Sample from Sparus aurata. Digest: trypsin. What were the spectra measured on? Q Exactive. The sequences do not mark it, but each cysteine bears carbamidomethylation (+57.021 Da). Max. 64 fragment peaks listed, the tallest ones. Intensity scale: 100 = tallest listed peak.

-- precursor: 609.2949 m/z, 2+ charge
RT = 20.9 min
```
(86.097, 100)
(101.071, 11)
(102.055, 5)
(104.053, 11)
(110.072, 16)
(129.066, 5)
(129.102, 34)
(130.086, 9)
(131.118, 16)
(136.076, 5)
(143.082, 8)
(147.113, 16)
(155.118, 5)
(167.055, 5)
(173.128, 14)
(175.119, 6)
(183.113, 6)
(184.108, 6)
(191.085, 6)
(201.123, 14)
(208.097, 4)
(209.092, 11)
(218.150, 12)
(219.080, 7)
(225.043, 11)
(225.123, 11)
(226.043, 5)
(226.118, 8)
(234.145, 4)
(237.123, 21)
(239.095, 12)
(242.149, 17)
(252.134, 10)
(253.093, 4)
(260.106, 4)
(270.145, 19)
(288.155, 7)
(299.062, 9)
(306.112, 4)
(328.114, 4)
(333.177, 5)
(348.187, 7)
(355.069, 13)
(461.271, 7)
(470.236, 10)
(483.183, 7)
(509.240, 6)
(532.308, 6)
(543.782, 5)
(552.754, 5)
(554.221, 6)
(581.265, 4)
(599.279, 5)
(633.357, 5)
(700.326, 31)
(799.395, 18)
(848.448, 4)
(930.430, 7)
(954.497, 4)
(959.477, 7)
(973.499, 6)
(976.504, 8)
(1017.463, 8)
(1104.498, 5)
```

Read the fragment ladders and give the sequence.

Since the precursor at m/z 609.2949 has charge 2+, its neutral mass is 1216.575 Da.

The y ions, taken from the C-terminus, build up from water plus a proton (19.018):
y1 147.113: +128.095 = K
y2 218.150: +71.037 = A
y3 333.177: +115.027 = D
y4 470.236: +137.059 = H
y5 599.279: +129.043 = E
y6 700.326: +101.047 = T
y7 799.395: +99.069 = V
y8 930.430: +131.035 = M
y9 1017.463: +87.033 = S
y10 1104.498: +87.035 = S
From the last y ion to the whole peptide (MH+): 113.08 = L/I

Starting from a proton (1.007), the b series reads from the N-terminus:
b2 201.123: +200.116 = a gap that may be L/I + S, or T + V (this step gives no order)
b3 288.155: +87.032 = S

The matched sequence, LSSMVTEHDAK, has a theoretical mass of 1216.576 Da. The mass differences alone cannot distinguish L from I.

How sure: 99%
Annotated peaks:
147.11 → y1
218.15 → y2
333.18 → y3
470.24 → y4
599.28 → y5
700.33 → y6
799.40 → y7
930.43 → y8
1017.46 → y9
509.24 → y9²⁺
1104.50 → y10
552.75 → y10²⁺
201.12 → b2
288.16 → b3
129.10 → y1-H2O
130.09 → y1-NH3
581.27 → y5-H2O
183.11 → b2-H2O
270.15 → b3-H2O
173.13 → a2
191.09 → int. SM-CO
219.08 → int. SM
253.09 → int. HD
306.11 → int. SSM
483.18 → int. TEHD
86.10 → imm. L/I
102.06 → imm. E
104.05 → imm. M
110.07 → imm. H